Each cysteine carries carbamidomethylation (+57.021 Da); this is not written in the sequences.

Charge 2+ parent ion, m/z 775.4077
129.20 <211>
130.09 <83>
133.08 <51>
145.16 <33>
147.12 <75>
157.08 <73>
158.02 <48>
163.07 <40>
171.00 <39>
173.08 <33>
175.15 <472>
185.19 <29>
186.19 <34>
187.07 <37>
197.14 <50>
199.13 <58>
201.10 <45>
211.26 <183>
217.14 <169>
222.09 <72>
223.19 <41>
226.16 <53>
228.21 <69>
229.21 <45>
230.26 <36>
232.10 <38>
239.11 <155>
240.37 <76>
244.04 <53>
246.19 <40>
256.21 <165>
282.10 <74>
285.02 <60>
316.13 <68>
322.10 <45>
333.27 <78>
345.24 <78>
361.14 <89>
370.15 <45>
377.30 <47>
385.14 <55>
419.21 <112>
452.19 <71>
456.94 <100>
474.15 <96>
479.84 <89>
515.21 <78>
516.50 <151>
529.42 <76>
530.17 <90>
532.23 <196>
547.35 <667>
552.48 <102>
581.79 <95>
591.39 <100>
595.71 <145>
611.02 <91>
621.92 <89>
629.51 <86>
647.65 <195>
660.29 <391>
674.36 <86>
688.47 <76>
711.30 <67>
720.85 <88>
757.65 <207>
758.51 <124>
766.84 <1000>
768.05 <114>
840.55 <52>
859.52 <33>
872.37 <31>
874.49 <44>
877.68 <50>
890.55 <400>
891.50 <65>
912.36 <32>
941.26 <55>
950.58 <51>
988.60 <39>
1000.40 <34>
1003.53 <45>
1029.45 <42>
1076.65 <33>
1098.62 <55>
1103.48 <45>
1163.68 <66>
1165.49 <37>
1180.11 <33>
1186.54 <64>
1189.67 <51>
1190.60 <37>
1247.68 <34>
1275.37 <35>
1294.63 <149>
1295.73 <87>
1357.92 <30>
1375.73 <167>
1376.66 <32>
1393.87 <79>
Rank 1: RVPVVSHDGLEADR
Match probability: 0.98
Mass error: -0.0 ppm
Share of listed intensity explained: 38%
Backbone bonds with an ion: 7 of 13
Organism: Mycolicibacterium smegmatis
Order not shown by the fragments: P3-V4, V5-S6, H7-D8, G9-E11, A12-D13
Matched peaks: {"a1": 129.20, "y1-H2O": 157.08, "y1": 175.15, "a2": 228.21, "b2-NH3": 239.11, "b2": 256.21, "y3": 361.14, "y8^2+": 456.94, "y6": 660.29, "precursor-H2O^2+": 766.84, "b8": 890.55, "b8 iso1": 891.50, "y8": 912.36, "y10": 1098.62, "b11": 1189.67, "b11 iso1": 1190.60, "y12": 1294.63, "y12 iso1": 1295.73, "b13": 1375.73, "y13": 1393.87}

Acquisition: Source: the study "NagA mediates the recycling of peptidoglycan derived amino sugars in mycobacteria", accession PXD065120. This sample is of Mycolicibacterium smegmatis origin. The sample: material: whole cells; medium: Middlebrook 7H9; time: mid-exponential phase (OD600 0.8); genotype: nagA deletion mutant. The digest was prepared with trypsin. Run on Orbitrap Fusion. Fragment m/z values are accurate only to about 0.5.